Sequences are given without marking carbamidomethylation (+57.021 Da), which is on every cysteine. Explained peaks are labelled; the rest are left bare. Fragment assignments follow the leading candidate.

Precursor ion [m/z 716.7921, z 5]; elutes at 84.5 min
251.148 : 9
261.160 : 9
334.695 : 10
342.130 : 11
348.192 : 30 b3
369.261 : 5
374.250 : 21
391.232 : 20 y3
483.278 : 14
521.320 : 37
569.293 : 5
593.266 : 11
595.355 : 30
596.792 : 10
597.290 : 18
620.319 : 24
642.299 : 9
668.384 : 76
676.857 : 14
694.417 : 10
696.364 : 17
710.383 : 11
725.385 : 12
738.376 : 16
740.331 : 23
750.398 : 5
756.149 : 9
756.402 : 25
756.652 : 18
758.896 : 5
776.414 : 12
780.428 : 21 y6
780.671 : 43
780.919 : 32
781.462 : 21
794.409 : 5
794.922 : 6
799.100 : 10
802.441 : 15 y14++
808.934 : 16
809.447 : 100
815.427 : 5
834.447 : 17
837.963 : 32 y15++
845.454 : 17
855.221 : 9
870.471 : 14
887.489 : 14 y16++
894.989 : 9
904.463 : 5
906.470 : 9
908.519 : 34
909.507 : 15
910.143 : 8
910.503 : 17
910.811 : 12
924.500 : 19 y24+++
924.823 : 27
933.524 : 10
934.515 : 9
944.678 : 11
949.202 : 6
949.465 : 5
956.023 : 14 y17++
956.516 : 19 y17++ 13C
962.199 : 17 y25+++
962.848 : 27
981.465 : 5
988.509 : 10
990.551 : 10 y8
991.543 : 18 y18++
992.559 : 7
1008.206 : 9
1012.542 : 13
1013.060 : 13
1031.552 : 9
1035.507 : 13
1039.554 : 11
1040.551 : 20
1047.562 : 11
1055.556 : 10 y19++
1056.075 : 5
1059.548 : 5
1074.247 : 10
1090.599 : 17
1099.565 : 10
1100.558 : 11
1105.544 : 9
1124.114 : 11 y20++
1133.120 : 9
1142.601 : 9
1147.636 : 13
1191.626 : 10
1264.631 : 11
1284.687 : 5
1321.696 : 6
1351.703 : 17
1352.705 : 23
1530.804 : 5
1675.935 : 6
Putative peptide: YALLPHLYTLFHQAHVAGETVARPLFLEFPK with an M+1 precursor 85%; other 15%
Formula: C173H256N42O41
Intensity explained: 16%
Cleavages seen: 13 of 30
Protein match: Lysosomal alpha-glucosidase (GAA, P10253)
Organism: Homo sapiens

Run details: The sample under study is from Homo sapiens. Experimental condition: material: urine; method: MStern blot, Q Exactive, 75 min gradient, DDA. Protease: trypsin. Fragmented by HCD.